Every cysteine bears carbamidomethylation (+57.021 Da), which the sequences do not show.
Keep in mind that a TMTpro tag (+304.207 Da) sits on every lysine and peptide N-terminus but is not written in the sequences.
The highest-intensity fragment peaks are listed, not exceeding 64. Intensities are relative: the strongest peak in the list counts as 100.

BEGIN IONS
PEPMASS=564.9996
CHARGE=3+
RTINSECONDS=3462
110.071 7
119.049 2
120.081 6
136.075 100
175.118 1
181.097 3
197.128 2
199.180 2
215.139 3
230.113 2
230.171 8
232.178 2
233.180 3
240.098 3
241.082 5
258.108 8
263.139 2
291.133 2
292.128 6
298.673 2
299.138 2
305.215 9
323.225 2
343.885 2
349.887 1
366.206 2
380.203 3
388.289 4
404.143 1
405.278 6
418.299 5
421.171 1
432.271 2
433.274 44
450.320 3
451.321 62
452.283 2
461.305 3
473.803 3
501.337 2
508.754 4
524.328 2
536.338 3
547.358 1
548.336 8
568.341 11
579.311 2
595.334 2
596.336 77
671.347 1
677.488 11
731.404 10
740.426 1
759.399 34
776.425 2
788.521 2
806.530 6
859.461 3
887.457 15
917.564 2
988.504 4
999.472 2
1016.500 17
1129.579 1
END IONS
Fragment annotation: 136.075 -> imm Y; 230.113 -> int QE-CO; 240.098 -> int QE-H2O; 258.108 -> int QE; 292.128 -> int YQ; 305.215 -> cleaved tag; 405.278 -> a(1); 421.171 -> int YQE; 433.274 -> b(1); 451.321 -> y(1); 568.341 -> a(2); 579.311 -> b(2)-NH3; 596.336 -> b(2); 677.488 -> y(3); 731.404 -> a(3); 759.399 -> b(3); 788.521 -> y(4)-H2O; 806.530 -> y(4); 859.461 -> a(4); 887.457 -> b(4); 917.564 -> y(5)-NH3; 988.504 -> a(5); 999.472 -> b(5)-NH3; 1016.500 -> b(5); 1129.579 -> b(6)
Proposed peptide: QYYQELLK
Probability: 0.99
Alternatives: none
Theoretical neutral mass: 1691.9744 Da | Precursor mass error: +1.5 ppm | Intensity explained: 79% | Bonds covered: 7 of 7 | Organism: Homo sapiens

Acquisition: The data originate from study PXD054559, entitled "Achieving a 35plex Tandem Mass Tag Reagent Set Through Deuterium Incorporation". The sample was sourced from Homo sapiens. Sample details: material: cells. Proteins were subjected to digestion with trypsin. Acquired with HCD fragmentation.